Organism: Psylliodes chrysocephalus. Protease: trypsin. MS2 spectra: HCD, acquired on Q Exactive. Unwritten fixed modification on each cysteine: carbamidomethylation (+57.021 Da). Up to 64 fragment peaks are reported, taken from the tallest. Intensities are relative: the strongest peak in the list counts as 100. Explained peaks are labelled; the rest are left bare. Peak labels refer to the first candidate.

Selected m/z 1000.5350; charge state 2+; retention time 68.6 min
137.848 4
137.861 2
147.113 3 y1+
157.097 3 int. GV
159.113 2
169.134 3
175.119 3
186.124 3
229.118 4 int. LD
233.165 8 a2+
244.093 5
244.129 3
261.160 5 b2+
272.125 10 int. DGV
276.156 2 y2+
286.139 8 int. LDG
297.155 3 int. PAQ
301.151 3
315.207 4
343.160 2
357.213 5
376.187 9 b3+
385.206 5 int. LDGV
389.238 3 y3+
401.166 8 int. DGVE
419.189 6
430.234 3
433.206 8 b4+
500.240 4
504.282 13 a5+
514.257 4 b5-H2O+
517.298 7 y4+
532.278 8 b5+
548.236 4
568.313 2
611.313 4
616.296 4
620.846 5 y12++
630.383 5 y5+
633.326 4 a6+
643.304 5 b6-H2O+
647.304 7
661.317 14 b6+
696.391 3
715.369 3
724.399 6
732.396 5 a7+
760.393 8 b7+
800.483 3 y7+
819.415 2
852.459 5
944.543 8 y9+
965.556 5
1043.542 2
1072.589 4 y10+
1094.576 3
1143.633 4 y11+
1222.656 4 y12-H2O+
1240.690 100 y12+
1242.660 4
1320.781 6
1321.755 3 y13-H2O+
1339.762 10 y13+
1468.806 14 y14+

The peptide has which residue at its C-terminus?
K, lysine.

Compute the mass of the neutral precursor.
It comes to 1999.055 Da, via (m/z − 1.00728) × 2.

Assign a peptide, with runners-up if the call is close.
FLDGVEVPAQGSGLIQIEK (confidence 0.99)

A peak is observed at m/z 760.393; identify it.
mz=760.393; ion=b7+; description=the first 7 residues (FLDGVEV), charge 1+

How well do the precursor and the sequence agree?
Theoretical m/z 1000.5386; mass error -3.6 ppm.